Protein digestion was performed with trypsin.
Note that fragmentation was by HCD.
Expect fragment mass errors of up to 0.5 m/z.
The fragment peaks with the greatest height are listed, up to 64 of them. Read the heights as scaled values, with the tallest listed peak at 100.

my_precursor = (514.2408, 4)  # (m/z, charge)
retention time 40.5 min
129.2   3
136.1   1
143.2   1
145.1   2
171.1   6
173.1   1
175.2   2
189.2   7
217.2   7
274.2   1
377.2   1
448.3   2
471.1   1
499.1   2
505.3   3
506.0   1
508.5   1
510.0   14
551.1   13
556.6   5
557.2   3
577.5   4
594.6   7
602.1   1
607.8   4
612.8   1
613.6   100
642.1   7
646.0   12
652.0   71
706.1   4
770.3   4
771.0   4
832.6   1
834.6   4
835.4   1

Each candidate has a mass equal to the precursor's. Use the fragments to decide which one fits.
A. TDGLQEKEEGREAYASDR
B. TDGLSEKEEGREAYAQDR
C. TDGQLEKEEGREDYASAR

Answer: A
Matched b and y fragment ions: 17 for A, 10 for B and 12 for C.

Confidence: confident, 99%
Annotated peaks:
y16+++ or b11-H2O++: 613.6
y17+++: 652.0
prec-H2O++++: 510.0
y17-H2O+++ or y17-NH3+++: 646.0
y15+++: 594.6
y11++: 642.1
b2: 217.2
y12++: 706.1
y14++: 834.6
y10++: 577.5
y13++: 770.3
y1: 175.2